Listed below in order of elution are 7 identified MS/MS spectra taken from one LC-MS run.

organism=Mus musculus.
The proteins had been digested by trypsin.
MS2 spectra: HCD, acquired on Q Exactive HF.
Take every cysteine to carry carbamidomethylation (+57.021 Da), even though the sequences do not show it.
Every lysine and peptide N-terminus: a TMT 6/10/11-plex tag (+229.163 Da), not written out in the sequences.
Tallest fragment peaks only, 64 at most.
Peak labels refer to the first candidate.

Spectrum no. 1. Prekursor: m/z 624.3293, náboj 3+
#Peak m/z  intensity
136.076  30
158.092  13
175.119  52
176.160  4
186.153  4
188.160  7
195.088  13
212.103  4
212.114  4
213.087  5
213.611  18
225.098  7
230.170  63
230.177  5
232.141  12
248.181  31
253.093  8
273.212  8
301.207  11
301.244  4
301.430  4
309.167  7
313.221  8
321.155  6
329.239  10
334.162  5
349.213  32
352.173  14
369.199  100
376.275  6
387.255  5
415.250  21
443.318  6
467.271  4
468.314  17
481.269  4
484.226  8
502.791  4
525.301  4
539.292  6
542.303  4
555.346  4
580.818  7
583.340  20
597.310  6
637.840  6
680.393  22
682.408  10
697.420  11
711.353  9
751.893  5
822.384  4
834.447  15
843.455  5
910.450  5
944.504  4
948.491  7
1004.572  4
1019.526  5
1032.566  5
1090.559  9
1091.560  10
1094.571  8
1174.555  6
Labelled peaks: 175.119 is y1 +R; 232.141 is y2 +G; 369.199 is y3 +H; 484.226 is y4 +D; 597.310 is y5 +L; 711.353 is y6 +N; 910.450 is y8 +AQ; 1174.555 is y10 +YT; 329.239 is b1 +V; 697.420 is b4 +RPD; 349.213 is b4^2+; 481.269 is b6^2+ +YT; 1032.566 is b7 +A; 580.818 is b8^2+ +Q; 637.840 is b9^2+ +N; 751.893 is b11^2+ +LD; 158.092 is y1-17; 352.173 is y3-17; 822.384 is y7-17; 468.314 is b2-17; 680.393 is b4-17; 843.455 is b5-17; 944.504 is b6-17; 301.244 is a1; 1004.572 is a7; 195.088 is int HG; 213.087 is int PD; 225.098 is int DH-28; 253.093 is int DH; 136.076 is Imm-Y; 230.170 is whole tag
Peptide candidates: {"VRPDYTAQNLDHGR": "confident, 99%"}
Probable co-eluting peptide: ANPAVTQYR, 2+, precursor 624.85. Ions: 415.250 is b2; 583.340 is b4; 682.408 is b5; 834.447 is y7; 948.491 is y8

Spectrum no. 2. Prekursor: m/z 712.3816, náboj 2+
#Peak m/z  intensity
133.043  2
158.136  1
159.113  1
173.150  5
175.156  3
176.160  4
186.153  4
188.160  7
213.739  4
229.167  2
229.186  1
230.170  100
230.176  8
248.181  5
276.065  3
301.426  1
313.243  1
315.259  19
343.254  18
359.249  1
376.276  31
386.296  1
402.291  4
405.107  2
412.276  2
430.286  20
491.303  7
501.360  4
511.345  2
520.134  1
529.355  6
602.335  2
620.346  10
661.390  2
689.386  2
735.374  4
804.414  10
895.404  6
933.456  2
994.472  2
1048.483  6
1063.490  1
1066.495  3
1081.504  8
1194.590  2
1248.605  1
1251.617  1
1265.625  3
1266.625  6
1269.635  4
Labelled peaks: 376.276 is y1 +K; 491.303 is y2 +D; 620.346 is y3 +E; 735.374 is y4 +D; 895.404 is y5 +C; 994.472 is y6 +V; 1081.504 is y7 +S; 343.254 is b1 +I; 430.286 is b2 +S; 529.355 is b3 +V; 689.386 is b4 +C; 804.414 is b5 +D; 933.456 is b6 +E; 1048.483 is b7 +D; 359.249 is y1-17; 602.335 is y3-18; 1063.490 is y7-18; 412.276 is b2-18; 511.345 is b3-18; 315.259 is a1; 402.291 is a2; 501.360 is a3; 661.390 is a4; 276.065 is int CD; 405.107 is int CDE; 520.134 is int CDED; 133.043 is Imm-C(cam); 230.170 is whole tag
Peptide candidates: {"ISVCDEDK": "confident, 99%"}

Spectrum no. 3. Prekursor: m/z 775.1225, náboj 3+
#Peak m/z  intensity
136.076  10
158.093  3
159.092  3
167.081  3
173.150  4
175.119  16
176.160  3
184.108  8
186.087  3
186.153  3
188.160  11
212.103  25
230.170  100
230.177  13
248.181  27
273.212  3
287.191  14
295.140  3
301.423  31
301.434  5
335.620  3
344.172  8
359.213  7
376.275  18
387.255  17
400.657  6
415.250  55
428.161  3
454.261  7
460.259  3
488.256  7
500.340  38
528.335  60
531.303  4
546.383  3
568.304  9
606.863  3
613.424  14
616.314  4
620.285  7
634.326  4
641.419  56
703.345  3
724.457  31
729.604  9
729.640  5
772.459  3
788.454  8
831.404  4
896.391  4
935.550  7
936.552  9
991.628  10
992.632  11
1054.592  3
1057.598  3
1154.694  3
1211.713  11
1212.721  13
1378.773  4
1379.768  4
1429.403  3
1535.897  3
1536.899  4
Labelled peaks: 376.275 is y1 +K; 991.628 is y5; 1154.694 is y6 +Y; 1211.713 is y7 +G; 1535.897 is y10 +PNI; 287.191 is b1 +G; 415.250 is b2 +Q; 528.335 is b3 +I; 641.419 is b4 +L; 788.454 is b5 +M(+15.99); 724.457 is b5-64; 935.550 is b7-64; 387.255 is a2; 500.340 is a3; 613.424 is a4; 136.076 is Imm-Y; 230.170 is whole tag; 992.632 is y5 iso1; 1212.721 is y7 iso1; 1536.899 is y10 iso1
Peptide candidates: {"GQILM(+15.99)PNIGYGSNKK": "confident, 99%"}

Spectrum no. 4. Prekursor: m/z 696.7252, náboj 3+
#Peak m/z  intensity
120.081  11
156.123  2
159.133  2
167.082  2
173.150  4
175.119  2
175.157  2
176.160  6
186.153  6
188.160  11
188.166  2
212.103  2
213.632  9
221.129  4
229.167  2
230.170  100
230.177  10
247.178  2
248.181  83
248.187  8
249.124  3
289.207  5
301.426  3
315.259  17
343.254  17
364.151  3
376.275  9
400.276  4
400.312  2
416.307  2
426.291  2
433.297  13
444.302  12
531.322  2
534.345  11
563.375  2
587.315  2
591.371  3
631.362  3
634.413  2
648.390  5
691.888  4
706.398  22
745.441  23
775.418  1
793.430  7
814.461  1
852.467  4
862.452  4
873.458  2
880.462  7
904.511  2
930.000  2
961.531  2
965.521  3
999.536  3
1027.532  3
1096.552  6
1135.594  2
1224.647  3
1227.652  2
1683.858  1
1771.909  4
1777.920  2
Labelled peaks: 376.275 is y1 +K; 534.345 is y3 +AS; 591.371 is y4 +G; 691.888 is y9^2+; 873.458 is y12^2+ +ESF; 343.254 is b1 +L; 706.398 is b4 +ESF; 315.259 is a1; 444.302 is a2; 364.151 is int ESF; 120.081 is Imm-F; 230.170 is whole tag
Peptide candidates: {"LESFM(+15.99)ETGKGASK": "fairly confident, 85%"}

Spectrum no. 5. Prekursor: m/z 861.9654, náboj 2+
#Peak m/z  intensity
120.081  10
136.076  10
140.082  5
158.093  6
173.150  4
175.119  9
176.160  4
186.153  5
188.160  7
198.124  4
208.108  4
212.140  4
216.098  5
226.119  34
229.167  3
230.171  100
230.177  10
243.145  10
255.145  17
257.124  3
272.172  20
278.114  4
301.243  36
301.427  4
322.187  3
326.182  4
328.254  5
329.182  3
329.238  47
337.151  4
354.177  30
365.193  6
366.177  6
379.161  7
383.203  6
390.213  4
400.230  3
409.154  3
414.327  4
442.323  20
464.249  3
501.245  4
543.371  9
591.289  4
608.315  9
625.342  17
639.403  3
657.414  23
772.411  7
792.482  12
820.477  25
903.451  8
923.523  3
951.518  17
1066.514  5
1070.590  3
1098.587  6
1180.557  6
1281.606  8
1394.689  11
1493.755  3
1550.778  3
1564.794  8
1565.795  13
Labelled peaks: 175.119 is y1 +R; 272.172 is y2 +P; 400.230 is y3 +Q; 625.342 is y5 +PQ; 772.411 is y6 +F; 903.451 is y7 +M; 1066.514 is y8 +Y; 1180.557 is y9 +N; 1281.606 is y10 +T; 1394.689 is y11 +L; 329.238 is b1 +V; 442.323 is b2 +L; 543.371 is b3 +T; 657.414 is b4 +N; 820.477 is b5 +Y; 951.518 is b6 +M; 1098.587 is b7 +F; 158.093 is y1-17; 255.145 is y2-17; 383.203 is y3-17; 608.315 is y5-17; 639.403 is b4-18; 301.243 is a1; 414.327 is a2; 792.482 is a5; 923.523 is a6; 1070.590 is a7; 198.124 is int PQ-28; 216.098 is int TN; 226.119 is int PQ; 257.124 is int QQ; 278.114 is int NY; 329.182 is int LTN; 354.177 is int PQQ; 379.161 is int TNY; 409.154 is int NYM; 501.245 is int FPQQ; 120.081 is Imm-F; 136.076 is Imm-Y; 230.171 is whole tag
Peptide candidates: {"VLTNYMFPQQPR": "confident, 99%"}

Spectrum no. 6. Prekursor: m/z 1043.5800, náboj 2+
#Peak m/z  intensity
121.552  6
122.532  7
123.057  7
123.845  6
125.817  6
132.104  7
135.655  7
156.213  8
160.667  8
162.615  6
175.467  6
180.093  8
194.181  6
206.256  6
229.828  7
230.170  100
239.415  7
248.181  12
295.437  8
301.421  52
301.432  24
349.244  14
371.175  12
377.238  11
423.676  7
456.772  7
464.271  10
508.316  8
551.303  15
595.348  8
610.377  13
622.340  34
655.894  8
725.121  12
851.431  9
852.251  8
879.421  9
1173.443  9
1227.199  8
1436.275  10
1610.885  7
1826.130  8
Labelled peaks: 610.377 is y3 +FSK; 377.238 is b1 +F; 464.271 is b2 +S; 551.303 is b3 +S; 622.340 is b4 +A; 879.421 is b6 +PC; 349.244 is a1; 851.431 is a6; 371.175 is int PCL; 230.170 is whole tag
Peptide candidates: {"FSSAPCLLGSQVFSK": "fairly confident, 90%"}

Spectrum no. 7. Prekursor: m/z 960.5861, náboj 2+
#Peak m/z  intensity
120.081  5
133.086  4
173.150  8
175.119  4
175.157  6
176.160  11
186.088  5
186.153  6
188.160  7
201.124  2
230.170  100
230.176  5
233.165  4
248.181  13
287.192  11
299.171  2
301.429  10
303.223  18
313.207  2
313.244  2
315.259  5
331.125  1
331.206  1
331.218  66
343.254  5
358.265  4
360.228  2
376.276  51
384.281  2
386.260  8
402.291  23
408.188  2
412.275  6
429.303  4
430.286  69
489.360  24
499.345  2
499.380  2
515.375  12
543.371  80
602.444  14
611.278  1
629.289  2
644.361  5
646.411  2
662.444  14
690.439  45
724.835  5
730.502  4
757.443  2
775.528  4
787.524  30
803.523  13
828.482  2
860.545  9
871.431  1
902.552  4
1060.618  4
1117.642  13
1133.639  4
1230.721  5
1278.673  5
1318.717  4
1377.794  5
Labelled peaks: 376.276 is y1 +K; 489.360 is y2 +L; 602.444 is y3 +L; 730.502 is y4 +Q; 787.524 is y5 +G; 902.552 is y6 +D; 1060.618 is y8 +TG; 1117.642 is y9 +G; 1230.721 is y10 +L; 1377.794 is y11 +F; 331.218 is b1 +T; 430.286 is b2 +V; 543.371 is b3 +L; 690.439 is b4 +F; 803.523 is b5 +L; 860.545 is b6 +G; 1133.639 is b9 +TGD; 1318.717 is b11 +GQ; 358.265 is y1-18; 412.275 is b2-18; 303.223 is a1; 402.291 is a2; 515.375 is a3; 662.444 is a4; 775.528 is a5; 186.088 is int GQ; 299.171 is int GQL; 331.125 is int GTGD; 360.228 is int VLF; 120.081 is Imm-F; 230.170 is whole tag
Peptide candidates: {"TVLFLGTGDGQLLK": "confident, 99%"}
Probable co-eluting peptide: IWDLAQQVSLNSYR, 2+, precursor 961.52. Ions: 175.119 is y1; 644.361 is b3; 757.443 is b4; 828.482 is b5; 1278.673 is y11